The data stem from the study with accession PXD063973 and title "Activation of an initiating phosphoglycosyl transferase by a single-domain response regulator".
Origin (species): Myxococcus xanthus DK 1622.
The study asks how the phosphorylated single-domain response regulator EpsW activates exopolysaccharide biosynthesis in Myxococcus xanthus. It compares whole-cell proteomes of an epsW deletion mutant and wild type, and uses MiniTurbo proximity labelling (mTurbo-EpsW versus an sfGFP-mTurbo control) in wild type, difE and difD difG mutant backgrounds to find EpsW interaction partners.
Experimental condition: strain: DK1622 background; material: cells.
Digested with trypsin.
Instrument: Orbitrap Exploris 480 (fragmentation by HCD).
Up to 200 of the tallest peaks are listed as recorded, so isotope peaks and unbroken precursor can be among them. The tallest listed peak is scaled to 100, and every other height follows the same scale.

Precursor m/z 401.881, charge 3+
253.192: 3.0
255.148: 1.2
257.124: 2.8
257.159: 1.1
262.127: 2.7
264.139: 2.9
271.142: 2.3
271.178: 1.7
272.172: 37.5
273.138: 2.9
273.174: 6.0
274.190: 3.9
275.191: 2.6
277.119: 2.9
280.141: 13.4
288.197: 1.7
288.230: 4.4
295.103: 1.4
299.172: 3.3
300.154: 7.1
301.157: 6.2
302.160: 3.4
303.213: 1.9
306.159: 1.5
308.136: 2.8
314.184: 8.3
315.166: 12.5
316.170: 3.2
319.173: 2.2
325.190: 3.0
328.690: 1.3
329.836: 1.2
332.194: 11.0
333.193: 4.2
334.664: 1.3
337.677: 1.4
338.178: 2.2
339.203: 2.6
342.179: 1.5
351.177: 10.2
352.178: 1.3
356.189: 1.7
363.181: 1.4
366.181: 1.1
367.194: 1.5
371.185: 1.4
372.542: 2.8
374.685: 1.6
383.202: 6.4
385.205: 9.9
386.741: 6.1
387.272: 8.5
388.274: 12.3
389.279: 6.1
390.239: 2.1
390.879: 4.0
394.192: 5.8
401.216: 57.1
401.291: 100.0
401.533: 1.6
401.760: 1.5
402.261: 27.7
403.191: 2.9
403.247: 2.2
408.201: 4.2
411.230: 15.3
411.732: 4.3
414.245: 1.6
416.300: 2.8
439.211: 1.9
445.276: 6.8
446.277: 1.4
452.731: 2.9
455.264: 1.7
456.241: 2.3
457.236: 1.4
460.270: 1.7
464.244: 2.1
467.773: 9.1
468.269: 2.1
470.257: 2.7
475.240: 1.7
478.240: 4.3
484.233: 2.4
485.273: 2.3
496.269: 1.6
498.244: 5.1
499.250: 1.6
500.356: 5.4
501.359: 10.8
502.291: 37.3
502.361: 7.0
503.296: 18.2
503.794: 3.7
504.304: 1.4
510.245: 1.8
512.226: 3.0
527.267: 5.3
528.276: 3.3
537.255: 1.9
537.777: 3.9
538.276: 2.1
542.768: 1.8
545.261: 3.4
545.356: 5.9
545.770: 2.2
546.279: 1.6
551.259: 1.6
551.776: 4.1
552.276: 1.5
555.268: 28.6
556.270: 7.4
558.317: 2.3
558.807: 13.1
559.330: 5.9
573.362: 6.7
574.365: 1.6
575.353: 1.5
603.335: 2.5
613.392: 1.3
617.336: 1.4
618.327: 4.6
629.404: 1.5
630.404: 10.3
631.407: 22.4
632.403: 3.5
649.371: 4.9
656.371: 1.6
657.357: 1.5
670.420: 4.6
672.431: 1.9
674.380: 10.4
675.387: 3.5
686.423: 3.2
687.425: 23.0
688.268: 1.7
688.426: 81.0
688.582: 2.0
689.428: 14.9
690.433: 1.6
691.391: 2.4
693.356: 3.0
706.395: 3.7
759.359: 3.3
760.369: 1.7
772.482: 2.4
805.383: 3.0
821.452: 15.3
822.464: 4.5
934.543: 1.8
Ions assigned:
332.194 y3
445.276 y4
502.291 y5
649.371 y6
325.190 y6^2
706.395 y7
280.141 b3
351.177 b4
498.244 b5
555.268 b6
759.359 b8
314.184 y3-18
315.166 y3-17
485.273 y5-17
262.127 b3-18
537.255 b6-18
299.172 int. GLQ
316.170 y3-17 iso1
352.178 b4 iso1
446.277 y4 iso1
499.250 b5 iso1
503.296 y5 iso1
556.270 b6 iso1
760.369 b8 iso1
ID: AHAAFGFGLQGK
Probability correct: 99%
Monoisotopic mass: 1202.6196 Da
Matched intensity: 20%
Cleavages seen: 7 of 11
Source protein: Outer membrane protein beta-barrel domain-containing protein (MXAN_7340, Q1CVX0)
Position in protein: 138-149
Organism: Myxococcus xanthus
Further peaks fit a co-eluting peptide: AQALFEELRK (3+, m/z 402.23): b3 271.142, y2 303.213, y3 416.300, y5 674.380, y6 821.452